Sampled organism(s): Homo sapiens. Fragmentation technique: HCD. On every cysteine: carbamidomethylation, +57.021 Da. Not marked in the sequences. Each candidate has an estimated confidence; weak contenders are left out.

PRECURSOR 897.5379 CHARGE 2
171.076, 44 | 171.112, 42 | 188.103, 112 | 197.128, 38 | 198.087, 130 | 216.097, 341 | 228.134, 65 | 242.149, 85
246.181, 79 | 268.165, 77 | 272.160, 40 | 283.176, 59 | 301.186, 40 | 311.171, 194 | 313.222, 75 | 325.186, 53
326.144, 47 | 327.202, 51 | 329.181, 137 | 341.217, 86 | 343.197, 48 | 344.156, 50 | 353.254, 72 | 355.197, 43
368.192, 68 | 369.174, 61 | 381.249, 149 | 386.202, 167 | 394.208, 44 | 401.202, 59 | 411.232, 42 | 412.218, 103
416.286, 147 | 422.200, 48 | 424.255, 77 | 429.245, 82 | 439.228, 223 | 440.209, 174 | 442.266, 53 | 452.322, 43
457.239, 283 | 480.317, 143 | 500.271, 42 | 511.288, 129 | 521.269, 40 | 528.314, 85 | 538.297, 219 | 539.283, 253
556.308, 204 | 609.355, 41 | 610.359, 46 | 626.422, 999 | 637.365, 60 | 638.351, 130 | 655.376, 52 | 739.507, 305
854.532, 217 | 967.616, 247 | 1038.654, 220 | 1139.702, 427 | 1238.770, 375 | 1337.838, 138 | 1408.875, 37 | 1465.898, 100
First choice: NTLGAVVTAIDIPLGLVK
Estimated probability: 0.99
Precursor mass error: -2.8 ppm
Share of listed intensity explained: 86%
Bonds covered: 13 of 17
Protein match: Zinc finger FYVE domain-containing protein 1 (ZFYVE1, Q9HBF4)
Residues: 687-704
Organism: Homo sapiens
Precursor neutral mass: 1793.061 Da
Order not shown by the fragments: N1-T2, P13-L14, G15-L16, V17-K18
Fragment matches: internal LG at 171.112, a2 at 188.103, b2-H2O at 198.087, b2 at 216.097, internal GAV at 228.134, internal LGA at 242.149, y2 at 246.181, internal PLG at 268.165, internal TLG at 272.160, a3 at 301.186, b3-H2O at 311.171, internal GAVV at 327.202, b3 at 329.181, internal LGAV at 341.217, internal TLGA at 343.197, b4-H2O at 368.192, b4-NH3 at 369.174, internal IPLG at 381.249, b4 at 386.202, internal TAID at 401.202, y4 at 416.286, a5 at 429.245, b5-H2O at 439.228, b5-NH3 at 440.209, b5 at 457.239, internal PLGLV at 480.317, a6 at 528.314, b6-H2O at 538.297, b6-NH3 at 539.283, b6 at 556.308, y6 at 626.422, b7-H2O at 637.365, b7-NH3 at 638.351, b7 at 655.376, y7 at 739.507, y8 at 854.532, y9 at 967.616, y10 at 1038.654, y11 at 1139.702, y12 at 1238.770, y13 at 1337.838, y14 at 1408.875, y15 at 1465.898